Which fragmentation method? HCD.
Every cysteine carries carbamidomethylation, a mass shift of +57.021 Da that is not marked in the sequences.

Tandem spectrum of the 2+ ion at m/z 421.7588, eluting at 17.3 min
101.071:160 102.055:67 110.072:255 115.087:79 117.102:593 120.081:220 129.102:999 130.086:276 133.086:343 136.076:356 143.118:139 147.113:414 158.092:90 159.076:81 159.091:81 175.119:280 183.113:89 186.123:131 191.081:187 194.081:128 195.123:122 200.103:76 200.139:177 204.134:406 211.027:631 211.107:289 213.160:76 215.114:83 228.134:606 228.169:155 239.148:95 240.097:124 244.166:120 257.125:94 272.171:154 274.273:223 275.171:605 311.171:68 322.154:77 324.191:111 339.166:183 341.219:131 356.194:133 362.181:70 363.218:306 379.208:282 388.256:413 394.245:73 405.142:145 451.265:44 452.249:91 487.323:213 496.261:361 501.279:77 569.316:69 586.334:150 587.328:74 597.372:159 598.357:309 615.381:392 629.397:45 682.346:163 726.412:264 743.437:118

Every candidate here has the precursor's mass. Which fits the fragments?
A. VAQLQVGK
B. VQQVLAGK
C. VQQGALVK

VQQVLAGK, candidate B.

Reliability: confident
Identified fragments: 147.113 is y1, 204.134 is y2, 275.171 is y3, 388.256 is y4, 487.323 is y5, 244.166 is y5 2+, 615.381 is y6, 743.437 is y7, 228.134 is b2, 356.194 is b3, 129.102 is y1-H2O, 130.086 is y1-NH3, 186.123 is y2-H2O, 598.357 is y6-NH3, 726.412 is y7-NH3, 211.107 is b2-NH3, 339.166 is b3-NH3, 200.139 is a2, 341.219 is int QVL, 101.071 is imm. Q